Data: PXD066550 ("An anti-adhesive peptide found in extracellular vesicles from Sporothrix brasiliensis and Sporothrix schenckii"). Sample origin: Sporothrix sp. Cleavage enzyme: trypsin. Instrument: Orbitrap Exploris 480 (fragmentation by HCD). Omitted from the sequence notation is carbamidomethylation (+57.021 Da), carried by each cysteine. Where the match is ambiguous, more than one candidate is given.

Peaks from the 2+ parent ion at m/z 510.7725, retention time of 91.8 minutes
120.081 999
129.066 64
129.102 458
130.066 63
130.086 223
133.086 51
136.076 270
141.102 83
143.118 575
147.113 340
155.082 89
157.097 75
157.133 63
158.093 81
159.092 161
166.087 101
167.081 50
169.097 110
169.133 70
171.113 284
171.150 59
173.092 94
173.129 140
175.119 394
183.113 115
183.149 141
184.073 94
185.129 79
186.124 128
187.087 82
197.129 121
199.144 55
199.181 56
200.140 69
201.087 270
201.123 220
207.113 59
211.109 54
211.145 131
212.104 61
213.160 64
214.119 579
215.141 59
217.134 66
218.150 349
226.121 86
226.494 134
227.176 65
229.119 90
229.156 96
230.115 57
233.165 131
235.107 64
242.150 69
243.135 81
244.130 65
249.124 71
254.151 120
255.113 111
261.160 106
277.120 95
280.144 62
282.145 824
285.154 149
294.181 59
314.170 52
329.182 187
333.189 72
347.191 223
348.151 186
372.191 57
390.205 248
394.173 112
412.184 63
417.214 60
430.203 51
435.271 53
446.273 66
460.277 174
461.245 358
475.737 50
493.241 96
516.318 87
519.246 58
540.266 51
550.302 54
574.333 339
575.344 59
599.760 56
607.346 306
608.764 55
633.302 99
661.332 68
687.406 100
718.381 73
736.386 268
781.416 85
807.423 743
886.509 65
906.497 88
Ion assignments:
| m/z | ion |
|---|---|
| 120.08 | immonium F |
| 129.10 | y1-H2O |
| 130.09 | y1-NH3 |
| 147.11 | y1 |
| 186.12 | a2 |
| 200.14 | y2-H2O |
| 201.12 | y2-NH3 |
| 214.12 | b2 |
| 218.15 | y2 |
| 285.15 | b3 |
| 314.17 | internal LEA |
| 329.18 | y3-H2O |
| 347.19 | y3 |
| 372.19 | internal EFL-H2O |
| 390.21 | internal EFL |
| 460.28 | y4 |
| 519.25 | internal EFLE |
| 607.35 | y5 |
| 718.38 | y6-H2O |
| 736.39 | y6 |
| 807.42 | y7 |
| 906.50 | y8 |
Suggested sequence: [Carbamyl]-AVAEFLEAK, fairly confident, 85%
Calculated mass: 1019.5288 Da | Matched intensity: 40% | Bonds covered: 8 of 8